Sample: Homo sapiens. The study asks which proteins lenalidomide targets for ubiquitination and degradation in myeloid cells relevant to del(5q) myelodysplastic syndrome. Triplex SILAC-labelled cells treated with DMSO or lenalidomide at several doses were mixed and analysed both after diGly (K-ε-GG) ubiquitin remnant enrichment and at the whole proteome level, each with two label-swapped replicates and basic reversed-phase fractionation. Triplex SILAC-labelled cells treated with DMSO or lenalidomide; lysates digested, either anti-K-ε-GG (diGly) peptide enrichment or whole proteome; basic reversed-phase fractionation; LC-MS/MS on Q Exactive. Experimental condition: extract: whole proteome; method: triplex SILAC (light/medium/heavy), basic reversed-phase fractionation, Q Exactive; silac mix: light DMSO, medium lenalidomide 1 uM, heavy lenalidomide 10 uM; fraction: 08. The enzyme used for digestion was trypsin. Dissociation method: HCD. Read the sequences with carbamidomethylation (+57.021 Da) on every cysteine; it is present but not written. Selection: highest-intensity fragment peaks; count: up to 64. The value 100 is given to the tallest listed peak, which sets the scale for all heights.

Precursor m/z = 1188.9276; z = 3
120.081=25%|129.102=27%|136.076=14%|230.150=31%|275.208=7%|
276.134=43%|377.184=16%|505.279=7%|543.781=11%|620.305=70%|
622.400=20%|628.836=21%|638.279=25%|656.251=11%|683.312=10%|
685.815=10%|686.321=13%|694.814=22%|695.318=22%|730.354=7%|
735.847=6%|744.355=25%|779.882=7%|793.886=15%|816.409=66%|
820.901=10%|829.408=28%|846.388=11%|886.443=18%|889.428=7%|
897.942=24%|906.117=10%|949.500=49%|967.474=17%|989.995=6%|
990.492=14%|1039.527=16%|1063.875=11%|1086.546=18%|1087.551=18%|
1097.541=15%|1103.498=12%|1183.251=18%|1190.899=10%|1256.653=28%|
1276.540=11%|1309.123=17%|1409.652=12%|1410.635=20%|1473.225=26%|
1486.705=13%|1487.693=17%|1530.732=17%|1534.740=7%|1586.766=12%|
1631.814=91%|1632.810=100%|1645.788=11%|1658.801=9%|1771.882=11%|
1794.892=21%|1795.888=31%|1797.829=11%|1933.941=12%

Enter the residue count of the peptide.
Peptide length = 31 residues.

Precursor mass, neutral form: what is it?
From (m/z − 1.00728) × 3 we get 3563.761 Da.

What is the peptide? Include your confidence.
FQTKDPEEQGDIVVALYPYDGIHPDDLSFKK
Reliability: 99%

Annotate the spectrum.
mz,ion
1632.810,y14+ isotope
1631.814,y14+
620.305,b5+
816.409,y14++
949.500,y8+
276.134,b2+
230.150,int. TK
1795.888,y15+ isotope
1256.653,y11+
829.408,b15++
129.102,y1-H2O+
1473.225,y26++
744.355,b13++
120.081,immonium F
638.279,b11++
897.942,y15++
695.318,b12++ isotope
694.814,b12++
628.836,y11++
1794.892,y15+
622.400,y5+
1087.551,y9+ isotope
1086.546,y9+
1183.251,parent-NH3+++
1530.732,y27++
1487.693,b13+
967.474,b17++
1039.527,y18++
377.184,b3+
793.886,b14++
1097.541,b19++
990.492,y17++ isotope
136.076,immonium Y
686.321,b12-H2O++ isotope
1103.498,b9+
1586.766,b14+
1933.941,b17+
1645.788,b29++
543.781,y9++
846.388,b7+
656.251,int. PEEQGD
820.901,b15-NH3++
683.312,int. PYDGIH
685.815,b12-H2O++
505.279,b4+
275.208,y2+
1534.740,y13+
889.428,y15-NH3++
735.847,b13-NH3++
989.995,y17++

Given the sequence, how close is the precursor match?
The theoretical m/z is 1188.9226, which gives an error of +4.2 ppm.

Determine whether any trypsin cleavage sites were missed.
Missed cleavage count: 2; located after K4 and K30.

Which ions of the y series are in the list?
y2, y5, y8, y9, y11, y13, y14, y15, y17, y18, y26 and y27.